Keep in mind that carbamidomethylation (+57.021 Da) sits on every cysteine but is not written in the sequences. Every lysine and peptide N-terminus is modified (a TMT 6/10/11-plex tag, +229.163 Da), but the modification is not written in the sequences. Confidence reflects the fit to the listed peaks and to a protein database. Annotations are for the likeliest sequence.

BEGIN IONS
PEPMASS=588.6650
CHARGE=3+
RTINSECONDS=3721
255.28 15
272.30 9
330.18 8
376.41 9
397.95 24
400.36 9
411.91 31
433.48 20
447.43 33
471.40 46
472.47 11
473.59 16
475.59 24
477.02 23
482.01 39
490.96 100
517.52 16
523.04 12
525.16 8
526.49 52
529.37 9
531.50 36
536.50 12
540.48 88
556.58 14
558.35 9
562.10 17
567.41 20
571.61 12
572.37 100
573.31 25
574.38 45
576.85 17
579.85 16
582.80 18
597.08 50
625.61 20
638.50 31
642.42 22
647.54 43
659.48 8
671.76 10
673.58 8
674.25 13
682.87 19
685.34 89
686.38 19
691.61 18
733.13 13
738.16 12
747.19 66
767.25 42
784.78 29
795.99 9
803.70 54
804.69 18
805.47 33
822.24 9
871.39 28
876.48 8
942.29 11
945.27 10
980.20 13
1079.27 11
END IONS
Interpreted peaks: y2 (272.30) | y3 (400.36) | y4 (471.40) | y5 (572.37) | y6 (685.34) | y8 (871.39) | b3 (659.48) | b3++ (330.18) | b4++ (411.91) | b5++ (447.43) | b6++ (490.96) | b7++ (540.48) | b8++ (597.08) | b9++ (647.54) | b10++ (682.87) | b11++ (747.19) | y2-NH3 (255.28) | b2-NH3 (529.37) | b3-NH3 (642.42) | b4-NH3 (805.47) | b5-NH3 (876.48) | b6-H2O++ (482.01) | b7-H2O++ (531.50) | b9-H2O++ (638.50) | b11-H2O++ (738.16) | prec-H2O+++ (582.80) | y4 isotope (472.47) | y5 isotope (573.31) | y6 isotope (686.38)
Putative peptide: RCLYASVLTAQPR 99%
Elemental formula: C74[13C]4H131N22[15N]O21S | Monoisotopic mass: 1762.9715 Da | Mass error: +0.9 ppm | Explained intensity: 61% | Bond coverage: 9 of 12 | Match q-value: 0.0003 | Protein match: Elongation factor 2 (EEF2, P13639) | Neutral mass: 1762.973 Da

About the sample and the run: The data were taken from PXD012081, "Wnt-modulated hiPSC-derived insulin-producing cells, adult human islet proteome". The specimen is from Homo sapiens. Sample conditions: run type: fraction series; material: hiPSC-derived pancreatic endocrine cells and adult pancreatic islets (mixed in TMT pool); extract: basic pH reversed-phase peptide fraction. The digestion used trypsin. Acquisition: CID on Orbitrap Fusion. Fragment m/z values are accurate only to about 0.5.